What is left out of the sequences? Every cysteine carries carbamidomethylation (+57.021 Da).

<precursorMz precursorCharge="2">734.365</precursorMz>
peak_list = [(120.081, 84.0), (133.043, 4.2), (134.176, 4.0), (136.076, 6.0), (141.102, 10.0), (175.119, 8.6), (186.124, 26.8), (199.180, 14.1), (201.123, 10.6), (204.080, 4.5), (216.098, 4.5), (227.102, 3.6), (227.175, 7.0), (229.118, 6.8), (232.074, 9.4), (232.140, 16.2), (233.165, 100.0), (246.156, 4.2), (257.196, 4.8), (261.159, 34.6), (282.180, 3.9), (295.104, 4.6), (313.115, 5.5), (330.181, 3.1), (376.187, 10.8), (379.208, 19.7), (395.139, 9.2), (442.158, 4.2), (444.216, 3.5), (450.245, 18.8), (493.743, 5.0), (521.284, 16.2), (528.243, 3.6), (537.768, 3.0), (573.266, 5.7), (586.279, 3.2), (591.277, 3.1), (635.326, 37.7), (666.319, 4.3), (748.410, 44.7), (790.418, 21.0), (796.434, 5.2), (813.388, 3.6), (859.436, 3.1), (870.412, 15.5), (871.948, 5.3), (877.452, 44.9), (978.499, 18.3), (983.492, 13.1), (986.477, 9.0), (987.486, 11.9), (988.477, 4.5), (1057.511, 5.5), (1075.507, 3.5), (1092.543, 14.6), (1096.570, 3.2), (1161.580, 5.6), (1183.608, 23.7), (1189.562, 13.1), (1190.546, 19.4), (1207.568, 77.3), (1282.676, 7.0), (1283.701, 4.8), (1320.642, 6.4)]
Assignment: FLS[Formyl]NTELNAAFGR (90%)
Matched intensity: 69%
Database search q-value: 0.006
Measured neutral mass: 1466.715 Da
Order not fixed by the main ion series: none
What each peak is: a2 at 233.165, immonium F at 120.081, y11 at 1207.568, y8 at 877.452, y7 at 748.410, y6 at 635.326, b2 at 261.159, y3 at 379.208, y11-NH3 at 1190.546, y4 at 450.245, y9 at 978.499, y2 at 232.140, y5 at 521.284, y10 at 1092.543, y11-H2O at 1189.562, b3 at 376.187, int LS[Formyl]-CO at 201.123, y1 at 175.119, int LS[Formyl] at 229.118, y12 at 1320.642, b5-H2O at 573.266, int NT at 216.098, y10-NH3 at 1075.507, b5 at 591.277, y8-H2O at 859.436, y10-H2O++ at 537.768

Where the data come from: Digestion of the proteins employed trypsin. MS2 spectra: HCD, acquired on Q Exactive.